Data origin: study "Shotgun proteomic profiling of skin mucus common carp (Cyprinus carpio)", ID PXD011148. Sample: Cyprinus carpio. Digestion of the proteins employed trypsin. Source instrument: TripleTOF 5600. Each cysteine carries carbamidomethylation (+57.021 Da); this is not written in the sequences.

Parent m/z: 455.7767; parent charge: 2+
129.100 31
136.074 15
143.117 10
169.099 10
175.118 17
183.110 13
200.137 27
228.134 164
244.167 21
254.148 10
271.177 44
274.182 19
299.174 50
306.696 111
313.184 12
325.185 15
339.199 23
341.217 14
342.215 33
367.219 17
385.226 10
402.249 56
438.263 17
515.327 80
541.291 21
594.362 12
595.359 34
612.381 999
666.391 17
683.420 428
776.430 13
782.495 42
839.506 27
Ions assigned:
| m/z | ion |
|---|---|
| 169.099 | int. AP |
| 175.118 | y1 |
| 200.137 | a3 |
| 228.134 | b3 |
| 271.177 | a4 |
| 274.182 | y2 |
| 299.174 | b4 |
| 306.696 | y5++ |
| 325.185 | int. GVAP |
| 339.199 | int. PLQ |
| 341.217 | int. LQV |
| 342.215 | y6++ |
| 385.226 | y3-NH3 |
| 402.249 | y3 |
| 515.327 | y4 |
| 595.359 | y5-NH3 |
| 612.381 | y5 |
| 666.391 | y6-NH3 |
| 683.420 | y6 |
| 782.495 | y7 |
| 839.506 | y8 |
Peptide call: AGVAPLQVR
Conf.: high, 99%
Modifications: none | Formula: C40H71N13O11 | Matched intensity: 92% | Bonds covered: 8 of 8 | Stretches of unproven order: none